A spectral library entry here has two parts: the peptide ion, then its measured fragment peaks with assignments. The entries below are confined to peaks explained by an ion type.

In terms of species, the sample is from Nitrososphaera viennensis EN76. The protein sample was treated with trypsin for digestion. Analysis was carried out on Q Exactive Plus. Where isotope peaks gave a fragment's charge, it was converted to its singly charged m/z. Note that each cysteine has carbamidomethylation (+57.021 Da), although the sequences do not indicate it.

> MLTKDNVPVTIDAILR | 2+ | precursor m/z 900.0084
• 175.119   44 [y1]
• 212.139   23 [TK-H2O internal]
• 217.137   67 [a2]
• 230.077   12 [DN internal]
• 230.150   113 [TK internal]
• 244.129   10 [KD internal]
• 245.132   64 [b2]
• 288.203   12 [y2]
• 327.167   13 [TKD-H2O internal]
• 329.146   29 [DNV internal]
• 345.176   23 [TKD internal]
• 346.179   39 [b3]
• 457.242   43 [KDNV internal]
• 472.324   114 [y4]
• 571.291   32 [b5-H2O]
• 587.350   27 [y5]
• 589.301   63 [b5]
• 686.321   17 [b6-NH3]
• 700.434   17 [y6]
• 703.344   53 [b6]
• 774.420   44 [a7]
• 784.400   16 [b7-H2O]
• 785.393   26 [b7-NH3]
• 801.486   30 [y7]
• 802.407   148 [b7]
• 891.501   20 [parent-NH3++]
• 997.604   999 [y9]
• 1096.674   78 [y10]
• 1210.715   129 [y11]
• 1325.745   201 [y12]
• 1453.834   38 [y13]
• 1554.884   37 [y14]
• 1799.014   168 [parent]
P(correct): 0.99